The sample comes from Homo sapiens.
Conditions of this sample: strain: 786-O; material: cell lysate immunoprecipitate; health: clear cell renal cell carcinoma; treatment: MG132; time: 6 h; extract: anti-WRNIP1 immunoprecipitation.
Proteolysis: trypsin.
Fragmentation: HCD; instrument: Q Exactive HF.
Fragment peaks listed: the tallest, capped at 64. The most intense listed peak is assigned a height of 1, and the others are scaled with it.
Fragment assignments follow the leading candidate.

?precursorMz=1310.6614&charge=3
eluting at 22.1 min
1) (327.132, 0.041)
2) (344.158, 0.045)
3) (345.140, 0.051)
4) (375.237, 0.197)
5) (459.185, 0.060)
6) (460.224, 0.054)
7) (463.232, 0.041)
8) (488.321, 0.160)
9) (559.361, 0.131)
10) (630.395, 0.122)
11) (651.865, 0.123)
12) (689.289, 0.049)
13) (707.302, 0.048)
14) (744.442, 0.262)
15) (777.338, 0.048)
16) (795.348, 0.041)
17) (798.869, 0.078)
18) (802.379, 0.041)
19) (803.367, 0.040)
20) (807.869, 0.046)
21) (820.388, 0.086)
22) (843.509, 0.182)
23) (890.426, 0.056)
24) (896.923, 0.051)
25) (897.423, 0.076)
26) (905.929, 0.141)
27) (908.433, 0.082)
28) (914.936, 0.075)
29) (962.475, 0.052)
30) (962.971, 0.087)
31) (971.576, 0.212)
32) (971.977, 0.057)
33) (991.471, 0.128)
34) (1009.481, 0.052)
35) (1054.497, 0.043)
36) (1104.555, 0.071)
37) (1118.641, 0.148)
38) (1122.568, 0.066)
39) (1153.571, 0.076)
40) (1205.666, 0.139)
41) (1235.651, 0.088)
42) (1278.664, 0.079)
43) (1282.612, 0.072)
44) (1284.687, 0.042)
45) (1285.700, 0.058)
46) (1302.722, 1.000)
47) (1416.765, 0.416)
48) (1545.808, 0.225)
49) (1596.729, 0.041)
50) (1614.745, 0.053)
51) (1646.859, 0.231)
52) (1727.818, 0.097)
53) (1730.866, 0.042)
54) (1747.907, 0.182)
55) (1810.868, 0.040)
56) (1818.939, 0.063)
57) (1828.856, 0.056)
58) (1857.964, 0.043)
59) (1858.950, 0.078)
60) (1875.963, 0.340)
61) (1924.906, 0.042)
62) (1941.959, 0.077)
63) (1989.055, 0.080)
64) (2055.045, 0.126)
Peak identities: y3 375.24, y4 488.32, y5 559.36, y6 630.40, y7 744.44, y8 843.51, y9 971.58, y10 1118.64, y11 1205.67, y12 1302.72, y12^2+ 651.87, y13 1416.77, y14 1545.81, y15 1646.86, y16 1747.91, y17 1818.94, y18 1875.96, y19 1989.06, y34^2+ 1857.96, b3 344.16, b4 459.19, b6 707.30, b7 820.39, b9 1054.50, b10 1153.57, b11 1282.61, b14 1614.75, b14^2+ 807.87, b15 1727.82, b16 1828.86, b16^2+ 914.94, b17 1941.96, b18 2055.05, y12-NH3 1285.70, y16-NH3 1730.87, y18-NH3 1858.95, b3-NH3 327.13, b6-H2O 689.29, b7-H2O 802.38, b7-NH3 803.37, b14-H2O 1596.73, b14-H2O^2+ 798.87, b16-H2O 1810.87, b16-H2O^2+ 905.93, b17-NH3 1924.91, b17-H2O^2+ 962.48, b17-NH3^2+ 962.97, internal-QDT 345.14, internal-PSFQ 460.22, internal-PHVE 463.23
Sequence: SQQDTFLPHVEC[+71.0371]GTITLIGATTENPSFQVNAALLSR
Probability: 0.70